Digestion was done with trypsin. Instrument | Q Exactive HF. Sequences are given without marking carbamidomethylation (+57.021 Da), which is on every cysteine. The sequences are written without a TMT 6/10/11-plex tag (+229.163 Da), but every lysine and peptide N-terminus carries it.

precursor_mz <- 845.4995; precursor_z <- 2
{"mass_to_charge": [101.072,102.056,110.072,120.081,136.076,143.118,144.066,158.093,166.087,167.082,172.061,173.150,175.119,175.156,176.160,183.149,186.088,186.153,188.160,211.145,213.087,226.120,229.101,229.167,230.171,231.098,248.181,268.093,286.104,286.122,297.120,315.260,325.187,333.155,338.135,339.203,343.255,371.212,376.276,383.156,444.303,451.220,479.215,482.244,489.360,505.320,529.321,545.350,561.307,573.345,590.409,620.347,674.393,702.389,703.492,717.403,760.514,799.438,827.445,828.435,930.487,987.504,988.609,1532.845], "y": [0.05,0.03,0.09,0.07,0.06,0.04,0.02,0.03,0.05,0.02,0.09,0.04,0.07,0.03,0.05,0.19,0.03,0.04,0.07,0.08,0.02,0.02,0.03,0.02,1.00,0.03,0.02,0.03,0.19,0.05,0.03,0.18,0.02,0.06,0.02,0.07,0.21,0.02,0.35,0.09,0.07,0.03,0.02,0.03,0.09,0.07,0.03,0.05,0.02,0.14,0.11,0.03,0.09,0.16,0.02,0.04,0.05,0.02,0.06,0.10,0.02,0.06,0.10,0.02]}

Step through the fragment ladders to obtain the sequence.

For the precursor at m/z 845.4995 in charge state 2+, the neutral mass is 1688.984 Da.

y ladder as read from the C-terminus, with water plus a proton (19.018) as the base:
y1 376.276: +357.258 = K(+229.16)
y2 489.360: +113.084 = L/I
y3 590.409: +101.049 = T
y4 703.492: +113.083 = L/I
y5 760.514: +57.022 = G
y7 988.609: +228.095 = possibly D + L/I, or E + V, or M + P, or N + N
Delta (MH+ - last y): 701.38 = a stretch of undetermined residues

b-ion series, N-terminus onward, starting at 1.007 (a proton):
b1 343.255: +342.248 = L/I with the terminal +229.16
b2 444.303: +101.048 = T
b3 573.345: +129.042 = E
b4 702.389: +129.044 = E
b5 799.438: +97.049 = P
b6 930.487: +131.049 = M
b7 987.504: +57.017 = G

matched_peptide = ITEEPMGITLK; calculated_mass = 1688.979 Da. Note that the steps do not separate L from I.

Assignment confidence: 0.99
Interpreted peaks:
- 102.056: Imm-E
- 230.171: whole tag
- 286.122: int. PMG
- 315.260: a1
- 343.255: b1
- 376.276: y1
- 444.303: b2
- 489.360: y2
- 545.350: a3
- 573.345: b3
- 590.409: y3
- 674.393: a4
- 702.389: b4
- 703.492: y4
- 760.514: y5
- 799.438: b5
- 930.487: b6
- 987.504: b7
- 988.609: y7